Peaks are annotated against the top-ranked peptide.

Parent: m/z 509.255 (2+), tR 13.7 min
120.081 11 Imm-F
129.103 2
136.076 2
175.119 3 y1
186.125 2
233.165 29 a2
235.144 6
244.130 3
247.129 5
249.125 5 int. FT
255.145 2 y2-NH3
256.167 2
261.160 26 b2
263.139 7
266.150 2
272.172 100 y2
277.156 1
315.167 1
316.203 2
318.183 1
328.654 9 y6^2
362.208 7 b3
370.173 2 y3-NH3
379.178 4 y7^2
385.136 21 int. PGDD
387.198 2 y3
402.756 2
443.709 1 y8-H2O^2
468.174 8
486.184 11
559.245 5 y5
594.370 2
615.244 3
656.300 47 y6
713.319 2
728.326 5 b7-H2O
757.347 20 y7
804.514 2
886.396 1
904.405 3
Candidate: LFTPGDDPR
Reliability: almost certain, 99%
Lower-ranked matches: none
Mods: none | Molecular formula: C45H68N12O15 | Monoisotopic mass: 1016.4927 Da | Intensity explained: 81% | Backbone bonds with an ion: 6 of 8 | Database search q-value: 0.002 | Precursor neutral mass: 1016.495 Da | Residues the ladder does not order: L1-F2, G5-D6

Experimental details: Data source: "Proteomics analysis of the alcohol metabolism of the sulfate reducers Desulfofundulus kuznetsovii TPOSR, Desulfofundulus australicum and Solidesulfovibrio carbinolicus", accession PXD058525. Sample conditions: organism: Desulfofundulus kuznetsovii; strain: TPOSR; material: cells; genotype: wild type; treatment: electron donor: lactate (control); dose: 20 mM; time: mid-exponential phase; setting: 55 °C. Protein digestion was performed with trypsin. Which instrument and fragmentation? Orbitrap Exploris 480 and HCD.